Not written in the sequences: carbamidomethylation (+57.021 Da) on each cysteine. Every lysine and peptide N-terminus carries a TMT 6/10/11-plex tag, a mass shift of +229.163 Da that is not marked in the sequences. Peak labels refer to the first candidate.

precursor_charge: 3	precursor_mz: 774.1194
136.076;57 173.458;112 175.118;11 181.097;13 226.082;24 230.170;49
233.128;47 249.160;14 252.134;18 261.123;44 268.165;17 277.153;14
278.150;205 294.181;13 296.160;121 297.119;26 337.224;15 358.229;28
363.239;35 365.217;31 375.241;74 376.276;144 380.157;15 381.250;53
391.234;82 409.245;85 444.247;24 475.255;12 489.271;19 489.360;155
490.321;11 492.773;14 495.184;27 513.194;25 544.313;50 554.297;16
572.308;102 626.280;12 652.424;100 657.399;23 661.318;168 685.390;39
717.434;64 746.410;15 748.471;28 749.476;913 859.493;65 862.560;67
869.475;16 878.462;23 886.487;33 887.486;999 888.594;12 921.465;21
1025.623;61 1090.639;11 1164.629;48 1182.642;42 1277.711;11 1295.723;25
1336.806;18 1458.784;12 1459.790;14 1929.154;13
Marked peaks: y1 +K at 376.276, y2 +L at 489.360, y3 +Y at 652.424, y4 +P at 749.476, y4²⁺ at 375.241, y5 +I at 862.560, y6 +Y at 1025.623, y9 +PTI at 1336.806, y10²⁺ +P at 717.434, b1 +Q at 358.229, b2 +M at 489.271, b4 +GD at 661.318, b6 +LL at 887.486, b9 +PPT at 1182.642, b10 +I at 1295.723, b11 +Y at 1458.784, b6-H2O at 869.475, b9-H2O at 1164.629, b10-H2O at 1277.711, a6 at 859.493, int(PY-CO) at 233.128, int(IY-CO) at 249.160, int(PY) at 261.123, int(IY) at 277.153, int(PPT-H2O) at 278.150, int(PPT) at 296.160, int(LPPT) at 409.245, int(PTIY) at 475.255, int(PPTIY) at 572.308, int(PPTIYI) at 685.390, Imm-Y at 136.076, tag ion at 230.170, b11 13C at 1459.790
Interpretation: QMGDLLPPTIYIPYLK
Assignment confidence: 99%
Competing matches: none found
Mods: only the fixed ones
Formula: C105[13C]8H180N20[15N]2O27S
Mass error: +2.0 ppm
Backbone bonds with an ion: 12 of 15
Protein: Nuclear pore complex protein Nup205 (NUP205, Q92621)

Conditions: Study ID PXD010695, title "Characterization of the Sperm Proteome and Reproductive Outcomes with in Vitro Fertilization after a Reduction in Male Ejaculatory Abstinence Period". Sample: Homo sapiens. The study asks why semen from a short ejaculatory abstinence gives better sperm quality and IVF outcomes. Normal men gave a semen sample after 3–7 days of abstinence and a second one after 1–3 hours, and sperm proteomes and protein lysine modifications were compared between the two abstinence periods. Sample details: material: sperm from semen; clinical group: normal. The digest was prepared with trypsin. MS/MS on Orbitrap Fusion, fragmentation by HCD.